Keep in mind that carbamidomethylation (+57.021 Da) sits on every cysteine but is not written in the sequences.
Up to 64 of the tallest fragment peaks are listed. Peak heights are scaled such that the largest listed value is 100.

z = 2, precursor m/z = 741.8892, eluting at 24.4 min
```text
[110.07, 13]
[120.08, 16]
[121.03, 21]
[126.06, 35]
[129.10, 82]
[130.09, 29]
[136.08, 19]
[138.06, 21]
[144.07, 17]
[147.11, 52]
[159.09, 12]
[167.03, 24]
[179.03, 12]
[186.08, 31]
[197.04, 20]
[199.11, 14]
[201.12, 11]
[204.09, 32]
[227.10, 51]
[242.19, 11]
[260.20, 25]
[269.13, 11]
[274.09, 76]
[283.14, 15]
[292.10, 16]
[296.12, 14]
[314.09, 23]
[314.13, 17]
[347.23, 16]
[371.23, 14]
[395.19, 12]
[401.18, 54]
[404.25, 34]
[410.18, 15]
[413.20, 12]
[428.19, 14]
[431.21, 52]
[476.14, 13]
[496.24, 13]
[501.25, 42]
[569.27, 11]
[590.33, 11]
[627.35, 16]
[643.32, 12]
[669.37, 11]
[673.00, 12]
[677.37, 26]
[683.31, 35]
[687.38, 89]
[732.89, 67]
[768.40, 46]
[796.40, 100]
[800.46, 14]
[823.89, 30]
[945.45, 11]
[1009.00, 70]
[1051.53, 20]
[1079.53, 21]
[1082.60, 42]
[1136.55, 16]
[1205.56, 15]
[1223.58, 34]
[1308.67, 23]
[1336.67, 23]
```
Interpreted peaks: 129.10 -> y(1)-H2O | 130.09 -> y(1)-NH3 | 147.11 -> y(1) | 159.09 -> immonium W | 201.12 -> SL internal | 242.19 -> y(2)-H2O | 260.20 -> y(2) | 269.13 -> b(2)-NH3 | 347.23 -> y(3) | 401.18 -> b(3) | 404.25 -> y(4) | 428.19 -> PWGS internal | 569.27 -> b(5) | 590.33 -> y(5) | 669.37 -> y(6)-H2O | 677.37 -> y(12)++ | 683.31 -> b(6) | 687.38 -> y(6) | 732.89 -> precursor-H2O++ | 768.40 -> a(7) | 796.40 -> b(7) | 800.46 -> y(7) | 1051.53 -> a(9) | 1079.53 -> b(9) | 1082.60 -> y(10) | 1136.55 -> b(10) | 1205.56 -> b(11)-H2O | 1223.58 -> b(11) | 1308.67 -> a(12) | 1336.67 -> b(12)
Potential peptides:
1) ERDPANLPWGSLK, confident, 99%
PTMs: none; Calculated mass: 1481.7627 Da; Precursor error: +0.8 ppm; Explained intensity: 54%; Cleavages seen: 10 of 12; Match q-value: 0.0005; From protein: Glyceraldehyde-3-phosphate dehydrogenase 1 (TDH1, P00360); Peptide ends: one end was not made by the enzyme; Order not shown by the fragments: R2-D3, P4-A5

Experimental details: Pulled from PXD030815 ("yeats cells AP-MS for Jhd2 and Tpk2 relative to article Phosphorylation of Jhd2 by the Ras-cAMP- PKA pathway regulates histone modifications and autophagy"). The sample originates from Saccharomyces cerevisiae. Digestion was done with trypsin. Spectra were recorded on Q Exactive HF using HCD fragmentation.